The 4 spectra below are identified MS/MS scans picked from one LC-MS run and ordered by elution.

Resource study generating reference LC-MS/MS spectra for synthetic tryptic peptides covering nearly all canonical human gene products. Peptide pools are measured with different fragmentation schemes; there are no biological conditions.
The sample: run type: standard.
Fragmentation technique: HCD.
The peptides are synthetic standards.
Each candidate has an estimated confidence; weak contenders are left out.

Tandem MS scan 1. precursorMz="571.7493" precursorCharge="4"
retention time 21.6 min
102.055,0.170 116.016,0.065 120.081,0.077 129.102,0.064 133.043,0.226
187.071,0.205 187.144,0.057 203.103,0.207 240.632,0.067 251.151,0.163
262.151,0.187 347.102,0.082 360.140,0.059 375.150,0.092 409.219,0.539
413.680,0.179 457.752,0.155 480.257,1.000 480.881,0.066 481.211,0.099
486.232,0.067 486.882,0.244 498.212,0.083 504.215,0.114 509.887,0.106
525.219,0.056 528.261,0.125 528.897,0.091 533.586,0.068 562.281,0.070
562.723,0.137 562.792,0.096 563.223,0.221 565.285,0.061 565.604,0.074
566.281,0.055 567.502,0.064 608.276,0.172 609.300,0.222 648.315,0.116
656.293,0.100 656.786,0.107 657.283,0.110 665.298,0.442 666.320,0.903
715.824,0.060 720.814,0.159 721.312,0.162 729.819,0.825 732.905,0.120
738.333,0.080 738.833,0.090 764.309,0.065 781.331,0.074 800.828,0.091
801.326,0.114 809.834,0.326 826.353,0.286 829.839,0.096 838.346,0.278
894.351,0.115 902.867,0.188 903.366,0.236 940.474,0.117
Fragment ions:
mz,ion
262.151,y2
480.257,y4
240.632,y4++
609.300,y5
666.320,y6
826.353,y7
413.680,y7++
251.151,b2
409.219,b4
528.261,b9++
608.276,b10++
665.298,b11++
729.819,b12++
486.882,b12+++
809.834,b13++
838.346,b14++
902.867,b15++
648.315,y6-H2O
656.293,b11-H2O++
656.786,b11-NH3++
720.814,b12-H2O++
721.312,b12-NH3++
800.828,b13-H2O++
801.326,b13-NH3++
829.839,b14-NH3++
894.351,b15-NH3++
187.071,internal GE
347.102,internal EC[Carbamidomethyl]G
102.055,imm E
120.081,imm F
133.043,imm C(cam)
657.283,b11-NH3++ isotope
903.366,b15++ isotope
Match: IHTGEKPYEC[Carbamidomethyl]NEC[Carbamidomethyl]GEAFSR
P(correct): 0.99
Other contenders: -

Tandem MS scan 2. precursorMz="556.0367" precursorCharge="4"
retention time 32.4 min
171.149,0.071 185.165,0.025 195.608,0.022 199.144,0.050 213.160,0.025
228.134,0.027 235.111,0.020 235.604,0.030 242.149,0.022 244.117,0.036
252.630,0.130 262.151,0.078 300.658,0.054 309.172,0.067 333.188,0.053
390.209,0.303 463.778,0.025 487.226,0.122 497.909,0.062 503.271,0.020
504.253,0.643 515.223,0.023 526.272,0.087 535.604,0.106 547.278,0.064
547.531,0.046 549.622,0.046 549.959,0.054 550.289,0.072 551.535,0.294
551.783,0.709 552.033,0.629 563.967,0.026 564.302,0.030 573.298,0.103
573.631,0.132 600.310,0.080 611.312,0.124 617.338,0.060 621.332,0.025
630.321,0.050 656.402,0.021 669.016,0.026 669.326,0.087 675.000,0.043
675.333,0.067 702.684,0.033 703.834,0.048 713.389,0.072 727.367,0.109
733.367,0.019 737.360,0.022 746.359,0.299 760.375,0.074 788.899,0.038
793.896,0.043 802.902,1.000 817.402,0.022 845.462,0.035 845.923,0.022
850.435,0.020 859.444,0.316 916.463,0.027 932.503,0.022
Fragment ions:
mz,ion
262.151,y2
333.188,y3
390.209,y4
195.608,y4++
504.253,y5
252.630,y5++
617.338,y6
309.172,y6++
675.000,y17+++
199.144,b2
746.359,b12++
497.909,b12+++
802.902,b13++
535.604,b13+++
859.444,b14++
573.298,b14+++
916.463,b15++
611.312,b15+++
630.321,b16+++
487.226,y5-NH3
244.117,y5-NH3++
600.310,y6-NH3
300.658,y6-NH3++
713.389,y7-NH3
817.402,y14-NH3++
737.360,b12-H2O++
793.896,b13-H2O++
850.435,b14-H2O++
171.149,a2
551.535,prec-H2O++++
551.783,prec-NH3++++
228.134,internal LN
515.223,internal HFTE
552.033,prec-NH3++++ isotope
573.631,b14+++ isotope
675.333,y17+++ isotope
Match: VVDEKYKDHFTEILNGASR
P(correct): 0.90
Other contenders: -

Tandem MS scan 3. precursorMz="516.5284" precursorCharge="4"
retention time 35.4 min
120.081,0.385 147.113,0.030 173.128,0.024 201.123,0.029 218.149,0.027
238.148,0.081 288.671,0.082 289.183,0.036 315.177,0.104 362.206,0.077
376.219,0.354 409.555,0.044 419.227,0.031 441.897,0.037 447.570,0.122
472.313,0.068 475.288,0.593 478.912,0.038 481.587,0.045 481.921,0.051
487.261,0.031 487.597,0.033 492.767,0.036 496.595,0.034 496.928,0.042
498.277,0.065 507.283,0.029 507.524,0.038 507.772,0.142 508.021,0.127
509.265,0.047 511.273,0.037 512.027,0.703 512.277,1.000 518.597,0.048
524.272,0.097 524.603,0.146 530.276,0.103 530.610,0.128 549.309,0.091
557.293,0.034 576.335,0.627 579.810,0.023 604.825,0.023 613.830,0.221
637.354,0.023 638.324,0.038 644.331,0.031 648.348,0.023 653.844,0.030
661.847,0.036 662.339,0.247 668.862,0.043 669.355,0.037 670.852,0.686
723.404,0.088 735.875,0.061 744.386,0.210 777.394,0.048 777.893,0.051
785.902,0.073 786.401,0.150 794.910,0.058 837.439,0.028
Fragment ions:
mz,ion
147.113,y1
218.149,y2
376.219,y4
475.288,y5
238.148,y5++
576.335,y6
288.671,y6++
723.404,y7
362.206,y7++
837.439,y8
419.227,y8++
315.177,b3
638.324,b6
492.767,b9++
549.309,b10++
613.830,b11++
409.555,b11+++
670.852,b12++
447.570,b12+++
744.386,b13++
496.595,b13+++
794.910,b14++
530.276,b14+++
201.123,y2-NH3
604.825,b11-H2O++
661.847,b12-H2O++
662.339,b12-NH3++
735.875,b13-NH3++
785.902,b14-H2O++
786.401,b14-NH3++
512.027,prec-H2O++++
512.277,prec-NH3++++
120.081,imm F
496.928,b13+++ isotope
530.610,b14+++ isotope
Match: SARPPEKFALENFTVSAAK
P(correct): 0.99
Other contenders: -

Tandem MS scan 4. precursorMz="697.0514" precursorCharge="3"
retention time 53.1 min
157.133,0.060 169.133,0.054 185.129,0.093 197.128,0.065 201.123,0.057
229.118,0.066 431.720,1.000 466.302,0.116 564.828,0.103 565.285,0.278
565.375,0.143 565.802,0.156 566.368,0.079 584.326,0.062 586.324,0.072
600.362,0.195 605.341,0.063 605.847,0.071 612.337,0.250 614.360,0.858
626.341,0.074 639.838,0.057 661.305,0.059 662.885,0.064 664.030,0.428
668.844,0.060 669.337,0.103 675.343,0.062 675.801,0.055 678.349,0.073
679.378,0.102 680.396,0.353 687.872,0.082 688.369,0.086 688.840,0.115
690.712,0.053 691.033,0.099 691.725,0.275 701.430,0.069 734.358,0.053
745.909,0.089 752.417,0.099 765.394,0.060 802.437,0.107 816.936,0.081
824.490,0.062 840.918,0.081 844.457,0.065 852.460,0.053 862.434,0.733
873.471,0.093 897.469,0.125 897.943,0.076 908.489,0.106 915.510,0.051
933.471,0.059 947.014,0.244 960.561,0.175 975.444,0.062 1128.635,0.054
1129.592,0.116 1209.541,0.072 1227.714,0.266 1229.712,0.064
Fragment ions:
mz,ion
678.349,y6
862.434,y8
431.720,y8++
1129.592,y11
752.417,y14++
816.936,y15++
873.471,y16++
947.014,y17++
664.030,y18+++
197.128,b2
586.324,b5
960.561,b8
1227.714,b11
614.360,b11++
662.885,b12++
844.457,b7-NH3
605.847,b11-NH3++
169.133,a2
Match: VPFLEFKVPGIPSGMETLK
P(correct): 0.90
Other contenders: -